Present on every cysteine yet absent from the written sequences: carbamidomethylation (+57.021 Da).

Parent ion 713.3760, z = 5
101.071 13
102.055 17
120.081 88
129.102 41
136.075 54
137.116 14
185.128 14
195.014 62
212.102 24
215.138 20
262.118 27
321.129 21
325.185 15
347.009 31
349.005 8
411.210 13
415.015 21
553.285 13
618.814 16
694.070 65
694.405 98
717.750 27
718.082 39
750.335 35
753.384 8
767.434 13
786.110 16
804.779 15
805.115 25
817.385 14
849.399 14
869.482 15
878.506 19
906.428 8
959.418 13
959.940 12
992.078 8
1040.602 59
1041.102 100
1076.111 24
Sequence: YGKDATNVGDEGGFAPNILENKEGLELLKTAIGK selected as M+1
Confidence: 60%
Alternatives: something else (confidence 40%)
Explained peaks:
m/z 102.055: immonium E
m/z 120.081: immonium F
m/z 129.102: y1-18
m/z 136.075: immonium Y
m/z 262.118: internal-GGF
m/z 325.185: internal-PNI
m/z 694.070: y19^3
m/z 694.405: y19^3 13C
m/z 717.750: y20^3
m/z 718.082: y20^3 13C
m/z 750.335: b7
m/z 804.779: y23^3
m/z 805.115: y23^3 13C
m/z 849.399: b8
m/z 878.506: y16^2
m/z 906.428: b9
m/z 992.078: y18^2
m/z 1040.602: y19^2
m/z 1041.102: y19^2 13C
m/z 1076.111: y20^2

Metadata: The sample comes from Homo sapiens. Recorded for this sample: material: UPS1 protein standard spike-in; dose: 100 fmol UPS1; method: Q Exactive shotgun LC-MS/MS. The digest was prepared with trypsin. The technique used to fragment the peptides was HCD.